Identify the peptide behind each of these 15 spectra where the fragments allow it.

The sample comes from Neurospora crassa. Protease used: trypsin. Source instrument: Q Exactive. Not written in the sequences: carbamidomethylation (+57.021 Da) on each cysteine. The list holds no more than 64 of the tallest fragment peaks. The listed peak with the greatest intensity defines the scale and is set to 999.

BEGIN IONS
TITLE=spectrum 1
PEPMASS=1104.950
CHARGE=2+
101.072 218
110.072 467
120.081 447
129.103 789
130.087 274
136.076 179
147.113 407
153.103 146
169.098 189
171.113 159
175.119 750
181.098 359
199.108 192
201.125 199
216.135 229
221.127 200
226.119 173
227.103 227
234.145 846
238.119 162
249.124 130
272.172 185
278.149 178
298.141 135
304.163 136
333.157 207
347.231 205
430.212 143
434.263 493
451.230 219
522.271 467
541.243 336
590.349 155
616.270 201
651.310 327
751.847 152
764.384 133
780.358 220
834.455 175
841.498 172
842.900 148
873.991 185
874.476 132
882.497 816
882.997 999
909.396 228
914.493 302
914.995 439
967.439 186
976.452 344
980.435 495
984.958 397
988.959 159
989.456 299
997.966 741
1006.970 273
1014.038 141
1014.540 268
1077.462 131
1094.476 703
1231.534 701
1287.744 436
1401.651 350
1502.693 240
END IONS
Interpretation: ASST(ph)S(ph)LTGLHNAEEEAFER - 0.35; or AS(ph)STS(ph)LTGLHNAEEEAFER - 0.30; or ASS(ph)TS(ph)LTGLHNAEEEAFER - 0.20; or AS(ph)S(ph)TSLTGLHNAEEEAFER - 0.05
Neutral mass: 2207.885 Da
Assigned peaks (best match):
y1	175.119
y9	1094.476
y10	1231.534
y8	980.435
immonium H	110.072
y4	522.271
immonium F	120.081
y12	1401.651
y5	651.310
y13	1502.693
y7	909.396
y6	780.358
y3	451.230
y10(2+)	616.270
y13(2+)	751.847
y15-H3PO4(2+)	842.900
y2	304.163

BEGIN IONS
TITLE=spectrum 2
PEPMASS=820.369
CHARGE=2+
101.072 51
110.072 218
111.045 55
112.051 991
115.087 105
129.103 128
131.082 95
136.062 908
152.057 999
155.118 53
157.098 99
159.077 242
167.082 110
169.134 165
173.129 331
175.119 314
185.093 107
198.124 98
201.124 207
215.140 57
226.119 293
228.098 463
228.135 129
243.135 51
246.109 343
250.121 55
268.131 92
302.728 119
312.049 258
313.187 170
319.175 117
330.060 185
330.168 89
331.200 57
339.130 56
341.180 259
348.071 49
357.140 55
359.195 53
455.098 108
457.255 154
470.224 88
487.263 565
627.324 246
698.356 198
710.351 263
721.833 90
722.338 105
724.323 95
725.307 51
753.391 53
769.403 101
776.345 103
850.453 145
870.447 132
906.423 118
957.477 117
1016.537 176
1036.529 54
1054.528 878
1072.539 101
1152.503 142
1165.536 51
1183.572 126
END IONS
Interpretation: SASIEPSTAAAS(ph)PAGSR - 0.99
Neutral mass: 1638.723 Da; Order taken from the database: S1-A2, P6-A10, A11-S12, P13-A14, G15-S16
Assigned peaks:
y12-H3PO4	1054.528
y5	487.263
b3-H2O	228.098
b3	246.109
y1	175.119
PAG internal	226.119
b4-H2O	341.180
y7-H3PO4	627.324
b2	159.077
y8-H3PO4	698.356
y12	1152.503
y10-H3PO4	870.447
y13-H3PO4	1183.572
y11-H3PO4	957.477
y3	319.175
y9-H3PO4	769.403
a2	131.082
SIE internal	330.168
b5-H2O	470.224
a4	331.200
b4	359.195
y7	725.307

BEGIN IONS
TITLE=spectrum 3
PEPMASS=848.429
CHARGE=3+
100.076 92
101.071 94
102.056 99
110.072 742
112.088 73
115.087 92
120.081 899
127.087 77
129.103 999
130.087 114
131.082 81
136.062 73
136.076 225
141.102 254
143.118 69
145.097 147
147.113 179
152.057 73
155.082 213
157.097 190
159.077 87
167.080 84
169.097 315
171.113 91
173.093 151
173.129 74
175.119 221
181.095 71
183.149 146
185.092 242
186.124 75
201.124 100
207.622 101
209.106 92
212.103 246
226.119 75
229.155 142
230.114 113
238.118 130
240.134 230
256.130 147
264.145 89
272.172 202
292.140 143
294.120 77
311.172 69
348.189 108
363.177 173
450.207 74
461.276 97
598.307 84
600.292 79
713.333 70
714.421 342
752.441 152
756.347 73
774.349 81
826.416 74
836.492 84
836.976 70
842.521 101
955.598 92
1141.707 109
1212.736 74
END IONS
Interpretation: SPAPGHASS(ph)PAPGHASVIKPGVLGSGK - 0.60; or SPAPGHAS(ph)SPAPGHASVIKPGVLGSGK - 0.15; or S(ph)PAPGHASSPAPGHASVIKPGVLGSGK - 0.10
Neutral mass: 2542.265 Da
Assigned peaks (best match):
y1-H2O	129.103
immonium H	110.072
y8	714.421
b2	185.092
a2	157.097
y1	147.113
APGH internal	363.177
y16(2+)	752.441
b3	256.130
PGH internal	292.140
b3-H2O	238.118
y1-NH3	130.087
y12	1141.707
y4	348.189
y9	842.521
y5	461.276
y10	955.598
b2-H2O	167.080
y18(2+)	836.492
b9-H3PO4	774.349
b7-H2O	600.292
APG internal	226.119
y2-H2O	186.124
y13	1212.736

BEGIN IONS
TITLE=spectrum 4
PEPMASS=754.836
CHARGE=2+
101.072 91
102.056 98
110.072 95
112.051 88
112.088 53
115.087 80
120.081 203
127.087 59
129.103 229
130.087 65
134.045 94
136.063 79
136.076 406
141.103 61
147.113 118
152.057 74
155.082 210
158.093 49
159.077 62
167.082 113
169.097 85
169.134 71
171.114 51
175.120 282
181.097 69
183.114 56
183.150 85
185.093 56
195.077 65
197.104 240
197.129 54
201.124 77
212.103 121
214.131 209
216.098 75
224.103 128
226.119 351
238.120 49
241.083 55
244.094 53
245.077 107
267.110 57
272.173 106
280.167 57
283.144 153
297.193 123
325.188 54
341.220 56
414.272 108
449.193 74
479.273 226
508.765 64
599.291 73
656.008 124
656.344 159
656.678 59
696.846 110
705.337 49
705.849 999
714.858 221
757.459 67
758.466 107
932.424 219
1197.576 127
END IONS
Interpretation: GRPVS(ph)PGSLENCR - 0.90
Neutral mass: 1507.657 Da; Order taken from the database: G1-R2, P3-S5, P6-E10, N11-C12
Assigned peaks:
precursor-H3PO4(2+)	705.849
y1	175.120
b2-NH3	197.104
b5-H3PO4	479.273
y8	932.424
b2	214.131
y11-H3PO4	1197.576
immonium E	102.056
y3	449.193
y11-H3PO4(2+)	599.291
immonium R-NH3	112.088
y1-NH3	158.093

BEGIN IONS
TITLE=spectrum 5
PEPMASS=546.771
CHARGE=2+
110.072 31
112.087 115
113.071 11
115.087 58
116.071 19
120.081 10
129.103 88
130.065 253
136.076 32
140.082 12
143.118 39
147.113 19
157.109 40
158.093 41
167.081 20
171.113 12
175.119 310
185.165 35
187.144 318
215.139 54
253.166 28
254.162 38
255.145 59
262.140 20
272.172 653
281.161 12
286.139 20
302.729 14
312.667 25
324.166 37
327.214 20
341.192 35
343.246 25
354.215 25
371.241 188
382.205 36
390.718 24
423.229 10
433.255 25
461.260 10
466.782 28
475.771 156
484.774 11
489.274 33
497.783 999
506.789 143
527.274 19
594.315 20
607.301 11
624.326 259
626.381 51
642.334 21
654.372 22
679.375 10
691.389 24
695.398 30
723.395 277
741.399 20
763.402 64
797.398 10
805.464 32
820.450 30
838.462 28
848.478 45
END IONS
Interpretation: TIRPWS(ph)PR - 0.99
Neutral mass: 1091.527 Da; Order taken from the database: T1-I2, P4-W5
Assigned peaks:
precursor-H3PO4(2+)	497.783
y2	272.172
a2	187.144
y1	175.119
b6-H3PO4	723.395
y5-H3PO4	624.326
b3	371.241
immonium R-NH3	112.087
y2-NH3	255.145
b2	215.139
a5	626.381
y1-NH3	158.093
y1-H2O	157.109
y2-H2O	254.162
y3-H3PO4	341.192
b7-H3PO4	820.450
a3	343.246
b3-NH3	354.215
y5-H3PO4(2+)	312.667
y6-H3PO4(2+)	390.718
b5	654.372
y4-H3PO4	527.274

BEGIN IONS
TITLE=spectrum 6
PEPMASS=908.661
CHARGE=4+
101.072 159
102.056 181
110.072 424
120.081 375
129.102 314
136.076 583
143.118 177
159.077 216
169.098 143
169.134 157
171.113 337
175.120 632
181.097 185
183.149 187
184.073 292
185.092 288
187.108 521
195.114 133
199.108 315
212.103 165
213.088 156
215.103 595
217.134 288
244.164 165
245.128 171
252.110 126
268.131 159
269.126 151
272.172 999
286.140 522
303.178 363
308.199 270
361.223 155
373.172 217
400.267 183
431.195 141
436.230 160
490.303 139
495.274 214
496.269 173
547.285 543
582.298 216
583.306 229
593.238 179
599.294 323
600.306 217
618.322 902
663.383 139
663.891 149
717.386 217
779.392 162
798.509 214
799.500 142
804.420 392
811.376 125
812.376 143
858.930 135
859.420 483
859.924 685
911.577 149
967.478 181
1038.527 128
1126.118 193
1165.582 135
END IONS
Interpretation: SSSSPDVVHGGS(ph)PVGPIHEDNIMSPTYSVAGESVR - 0.20; or SSSS(ph)PDVVHGGSPVGPIHEDNIMSPTYSVAGESVR - 0.20; or S(ph)SSSPDVVHGGSPVGPIHEDNIMSPTYSVAGESVR - 0.05; or something else - 0.55
Neutral mass: 3630.615 Da
Assigned peaks (best match):
y6	618.322
y1	175.120
immonium Y	136.076
y5	547.285
SPT internal	286.140
immonium H	110.072
y8	804.420
y11(2+)	583.306
y6-H2O	600.306
GESV internal	373.172
y7	717.386
immonium E	102.056
y9	967.478
SPT-H2O internal	268.131
y3	361.223
y11	1165.582
HGG internal	252.110

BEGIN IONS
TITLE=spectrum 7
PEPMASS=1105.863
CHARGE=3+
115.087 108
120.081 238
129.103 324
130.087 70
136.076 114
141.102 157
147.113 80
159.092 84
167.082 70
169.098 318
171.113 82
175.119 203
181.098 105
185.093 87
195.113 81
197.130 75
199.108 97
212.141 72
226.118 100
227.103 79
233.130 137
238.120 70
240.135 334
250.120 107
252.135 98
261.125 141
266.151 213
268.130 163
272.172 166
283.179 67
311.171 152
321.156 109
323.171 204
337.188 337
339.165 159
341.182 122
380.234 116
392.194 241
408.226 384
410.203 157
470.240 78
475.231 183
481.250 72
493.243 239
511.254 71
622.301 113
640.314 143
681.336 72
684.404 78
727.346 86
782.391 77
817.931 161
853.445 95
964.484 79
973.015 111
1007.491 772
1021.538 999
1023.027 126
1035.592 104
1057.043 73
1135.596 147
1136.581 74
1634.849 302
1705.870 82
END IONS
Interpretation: ST(ph)PAATFSWSSAPPAAAPSTTLKPQTTGSNFR - 0.30; or S(ph)TPAATFSWSSAPPAAAPSTTLKPQTTGSNFR - 0.20; or STPAATFS(ph)WSSAPPAAAPSTTLKPQTTGSNFR - 0.15; or STPAATFSWS(ph)SAPPAAAPSTTLKPQTTGSNFR - 0.10; or something else - 0.25
Neutral mass: 3314.567 Da
Assigned peaks (best match):
y20(2+)	1021.538
y9	1007.491
PPAAA internal	408.226
APPA internal	337.188
PAA internal	240.135
y15	1634.849
immonium F	120.081
APP internal	266.151
y1	175.119
b3-H3PO4	268.130
y15(2+)	817.931
b4-H3PO4	339.165
b5-H3PO4	410.203
PAAA internal	311.171
y10	1135.596
PAAT internal	341.182
y19(2+)	973.015
y16(2+)	853.445
immonium W	159.092
y16	1705.870
y19-NH3(2+)	964.484
y7	782.391
y21(2+)	1057.043
y6	681.336
b6-H3PO4	511.254

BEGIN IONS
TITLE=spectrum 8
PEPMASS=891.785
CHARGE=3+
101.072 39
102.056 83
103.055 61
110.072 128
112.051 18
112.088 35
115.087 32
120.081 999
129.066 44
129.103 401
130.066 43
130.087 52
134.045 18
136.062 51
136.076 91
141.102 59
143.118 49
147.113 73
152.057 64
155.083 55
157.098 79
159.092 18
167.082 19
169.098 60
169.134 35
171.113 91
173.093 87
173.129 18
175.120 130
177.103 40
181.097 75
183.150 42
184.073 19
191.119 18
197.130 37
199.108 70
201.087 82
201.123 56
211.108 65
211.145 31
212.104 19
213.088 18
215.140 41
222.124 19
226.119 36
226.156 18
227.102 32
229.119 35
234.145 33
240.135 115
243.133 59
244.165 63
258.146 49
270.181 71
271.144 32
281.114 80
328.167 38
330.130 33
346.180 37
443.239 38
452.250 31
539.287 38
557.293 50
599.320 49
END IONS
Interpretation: GVIEPTFVDSPLYKDQGIDFFASK - 0.90
Neutral mass: 2672.333 Da; Order taken from the database: G1-V2, E4-D19, F21-A22
Assigned peaks:
immonium F	120.081
a2	129.103
GI internal	171.113
immonium Y	136.076
immonium E	102.056
b2	157.098
PT-H2O internal	181.097
y1	147.113
b3	270.181
PT internal	199.108
IE internal	243.133
ID-CO internal	201.123
y1-NH3	130.087
GI-CO internal	143.118
y5	599.320
PL-CO internal	183.150
IE-CO internal	215.140
immonium Q	101.072
ID internal	229.119
y2	234.145
EP internal	227.102
y4	452.250
PL internal	211.145

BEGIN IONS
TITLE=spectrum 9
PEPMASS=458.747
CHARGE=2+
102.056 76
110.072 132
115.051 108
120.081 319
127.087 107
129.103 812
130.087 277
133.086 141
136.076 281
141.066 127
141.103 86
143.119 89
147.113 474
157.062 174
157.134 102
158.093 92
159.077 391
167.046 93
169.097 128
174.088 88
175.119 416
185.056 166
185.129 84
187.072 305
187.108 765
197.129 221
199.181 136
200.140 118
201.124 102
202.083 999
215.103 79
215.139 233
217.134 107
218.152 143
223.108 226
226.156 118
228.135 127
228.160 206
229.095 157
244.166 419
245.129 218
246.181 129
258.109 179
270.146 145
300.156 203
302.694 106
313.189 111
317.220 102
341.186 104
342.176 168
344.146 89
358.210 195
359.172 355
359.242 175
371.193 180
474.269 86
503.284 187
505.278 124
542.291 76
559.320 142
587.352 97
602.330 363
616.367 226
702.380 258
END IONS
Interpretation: SNLPFNPK - 0.99
Neutral mass: 915.479 Da; Order taken from the database: S1-N2
Assigned peaks:
b2	202.083
y1-H2O	129.103
y1	147.113
y2	244.166
y5	602.330
PFN internal	359.172
immonium F	120.081
y1-NH3	130.087
y3	358.210
b2-NH3	185.056
y4	505.278
y2-H2O	226.156
y3-NH3	341.186
a2	174.088

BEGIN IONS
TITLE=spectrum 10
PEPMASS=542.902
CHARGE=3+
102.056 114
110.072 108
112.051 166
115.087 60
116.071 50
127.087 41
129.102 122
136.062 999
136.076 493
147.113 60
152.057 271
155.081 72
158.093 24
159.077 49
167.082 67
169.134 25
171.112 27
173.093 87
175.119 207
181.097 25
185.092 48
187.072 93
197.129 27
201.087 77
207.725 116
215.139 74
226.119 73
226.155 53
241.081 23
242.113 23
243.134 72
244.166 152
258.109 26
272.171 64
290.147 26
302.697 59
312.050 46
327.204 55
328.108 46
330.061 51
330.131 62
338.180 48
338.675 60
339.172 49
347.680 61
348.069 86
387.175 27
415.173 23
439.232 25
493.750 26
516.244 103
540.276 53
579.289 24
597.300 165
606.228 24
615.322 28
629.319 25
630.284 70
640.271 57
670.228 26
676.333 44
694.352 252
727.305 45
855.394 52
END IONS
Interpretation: LEAEEAGEASGSAT(ph)PK - 0.85; or LEAEEAGEASGS(ph)ATPK - 0.05
Neutral mass: 1625.684 Da; Order taken from the database: L1-E2, A3-A9, G11-T14
Assigned peaks (best match):
y2	244.166
y1-H2O	129.102
immonium E	102.056
a2	215.139
b2	243.134
y1	147.113
y6	640.271
y3-H3PO4	327.204
y2-H2O	226.155
y7	727.305

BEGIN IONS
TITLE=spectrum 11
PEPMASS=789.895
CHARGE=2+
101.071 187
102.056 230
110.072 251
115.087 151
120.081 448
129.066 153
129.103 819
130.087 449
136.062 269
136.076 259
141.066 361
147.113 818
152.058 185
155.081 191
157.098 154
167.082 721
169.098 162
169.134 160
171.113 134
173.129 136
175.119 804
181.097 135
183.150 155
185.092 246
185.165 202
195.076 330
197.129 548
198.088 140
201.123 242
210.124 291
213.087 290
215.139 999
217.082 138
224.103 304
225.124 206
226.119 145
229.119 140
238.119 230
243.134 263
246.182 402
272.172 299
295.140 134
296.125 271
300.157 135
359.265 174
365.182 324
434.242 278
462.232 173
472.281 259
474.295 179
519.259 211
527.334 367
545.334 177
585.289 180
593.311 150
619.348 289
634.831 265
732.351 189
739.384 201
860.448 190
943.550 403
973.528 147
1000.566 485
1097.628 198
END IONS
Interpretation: EIAS(ph)PGPSTLADIVK picked at isotope +1 - 0.90
Neutral mass: 1577.775 Da (M+1 peak); Order taken from the database: E1-I2, A3-S4, P7-L10
Assigned peaks:
a2	215.139
y1-H2O	129.103
y1	147.113
y10	1000.566
y1-NH3	130.087
y9	943.550
y2	246.182
y13-H3PO4(2+)	619.348
b2	243.134
y9(2+)	472.281
a1	102.056
b2-H2O	225.124
y11	1097.628
PSTLAD internal	585.289
y4	474.295
y5	545.334
y3	359.265
LAD internal	300.157

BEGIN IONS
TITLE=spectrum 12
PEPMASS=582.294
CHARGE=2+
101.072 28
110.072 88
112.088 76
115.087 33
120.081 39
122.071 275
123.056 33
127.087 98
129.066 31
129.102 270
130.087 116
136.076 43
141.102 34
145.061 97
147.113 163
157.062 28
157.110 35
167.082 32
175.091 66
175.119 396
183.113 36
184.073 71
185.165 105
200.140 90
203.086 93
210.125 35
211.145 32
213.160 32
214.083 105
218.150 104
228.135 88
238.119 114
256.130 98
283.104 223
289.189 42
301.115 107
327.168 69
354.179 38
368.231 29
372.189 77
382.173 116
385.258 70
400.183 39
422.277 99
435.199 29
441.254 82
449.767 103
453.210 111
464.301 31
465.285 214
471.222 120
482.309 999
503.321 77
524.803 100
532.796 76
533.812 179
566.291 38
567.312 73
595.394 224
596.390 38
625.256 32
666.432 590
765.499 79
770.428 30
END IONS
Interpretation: SGS(ph)SVALPPLR - 0.70; or SGSS(ph)VALPPLR - 0.30
Neutral mass: 1162.573 Da
Assigned peaks (best match):
y4	482.309
y6	666.432
y1	175.119
y5	595.394
y4-NH3	465.285
b6-H3PO4	471.222
b4-H3PO4	301.115
b3-H3PO4	214.083
b2	145.061
y7	765.499
immonium R-NH3	112.088
y3	385.258
b5-H3PO4	400.183
y1-H2O	157.110
LP internal	211.145
y4-H2O	464.301
y3-NH3	368.231

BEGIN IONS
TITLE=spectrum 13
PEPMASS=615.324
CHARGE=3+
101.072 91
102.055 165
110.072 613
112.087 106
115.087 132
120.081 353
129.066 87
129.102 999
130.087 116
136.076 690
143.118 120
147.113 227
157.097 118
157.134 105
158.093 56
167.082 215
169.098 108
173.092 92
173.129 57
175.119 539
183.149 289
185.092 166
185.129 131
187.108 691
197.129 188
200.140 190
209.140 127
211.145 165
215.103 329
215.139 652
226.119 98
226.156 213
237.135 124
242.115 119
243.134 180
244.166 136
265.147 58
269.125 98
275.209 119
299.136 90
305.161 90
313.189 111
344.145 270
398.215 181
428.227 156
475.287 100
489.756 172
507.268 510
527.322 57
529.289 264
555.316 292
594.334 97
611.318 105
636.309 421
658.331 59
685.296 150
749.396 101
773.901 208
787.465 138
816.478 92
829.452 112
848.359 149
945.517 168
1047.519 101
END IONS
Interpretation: EIPKSELPSNIEGGAFR - 0.90
Neutral mass: 1842.950 Da; Order taken from the database: E1-I2, P3-S5, E6-L7, P8-N10, G13-F16
Assigned peaks:
a2	215.139
y1	175.119
y5	507.268
y6	636.309
immonium F	120.081
b5	555.316
b2	243.134
a1	102.055
PKS internal	313.189
immonium R-NH3	112.087
y7	749.396
y10	1047.519
PSN internal	299.136
y2-NH3	305.161
a5	527.322
y1-NH3	158.093

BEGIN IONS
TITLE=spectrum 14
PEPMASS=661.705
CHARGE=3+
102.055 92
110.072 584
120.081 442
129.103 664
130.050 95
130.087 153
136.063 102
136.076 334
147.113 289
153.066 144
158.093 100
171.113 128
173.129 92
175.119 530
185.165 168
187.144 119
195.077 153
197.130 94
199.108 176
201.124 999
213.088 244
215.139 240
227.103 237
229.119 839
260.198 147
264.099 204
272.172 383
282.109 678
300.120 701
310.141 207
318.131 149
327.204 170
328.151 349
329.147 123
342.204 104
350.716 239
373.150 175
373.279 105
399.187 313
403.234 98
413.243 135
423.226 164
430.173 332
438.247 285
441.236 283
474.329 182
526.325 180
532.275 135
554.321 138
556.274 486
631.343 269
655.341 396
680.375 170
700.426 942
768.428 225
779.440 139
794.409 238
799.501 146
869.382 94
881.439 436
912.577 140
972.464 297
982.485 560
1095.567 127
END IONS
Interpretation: (ac)-STSVPTKNDVLVPETLLK - 0.99
Neutral mass: 1982.093 Da; Order taken from the database: T2-S3, V4-D9, P13-E14
Assigned peaks:
y6	700.426
b3-H2O	300.120
y1-H2O	129.103
PTKND internal	556.274
PTKNDV internal	655.341
PET internal	328.151
b4-H2O	399.187
b9	972.464
y1	147.113
PETL internal	441.236
b2-H2O	213.088
y6(2+)	350.716
PET-H2O internal	310.141
y4	474.329
PTK internal	327.204
y1-NH3	130.087
b3	318.131
y2	260.198
y7	799.501
y8	912.577
PETLL internal	554.321
NDV internal	329.147
y3(2+)	187.144
y3	373.279
y6-NH3(2+)	342.204
b1	130.050
a1	102.055

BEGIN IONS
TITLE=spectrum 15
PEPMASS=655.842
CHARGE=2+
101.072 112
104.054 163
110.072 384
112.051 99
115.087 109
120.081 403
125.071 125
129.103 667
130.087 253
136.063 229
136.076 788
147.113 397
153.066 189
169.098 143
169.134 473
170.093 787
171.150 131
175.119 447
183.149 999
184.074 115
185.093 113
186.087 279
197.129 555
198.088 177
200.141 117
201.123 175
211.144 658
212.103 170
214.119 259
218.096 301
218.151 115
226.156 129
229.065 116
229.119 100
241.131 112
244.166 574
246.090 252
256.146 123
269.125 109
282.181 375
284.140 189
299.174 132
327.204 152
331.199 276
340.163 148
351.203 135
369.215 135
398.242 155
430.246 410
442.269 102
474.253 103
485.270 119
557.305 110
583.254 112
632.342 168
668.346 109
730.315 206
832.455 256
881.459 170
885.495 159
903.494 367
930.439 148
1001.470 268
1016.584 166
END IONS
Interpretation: VPLASIFSAT(ph)PK - 0.95
Neutral mass: 1309.669 Da; Order taken from the database: V1-P2, S5-I6, S8-T10
Assigned peaks:
y1-H2O	129.103
y2	244.166
b2	197.129
a2	169.134
immonium F	120.081
y1	147.113
PLA internal	282.181
y9-H3PO4	903.494
y9	1001.470
y8-H3PO4	832.455
y1-NH3	130.087
y6	730.315
y6-H3PO4	632.342
y10-H3PO4	1016.584
y4-H3PO4	398.242
y3-H3PO4	327.204
y8	930.439
PLAS internal	369.215
y2-H2O	226.156
y5-H3PO4	485.270
y5	583.254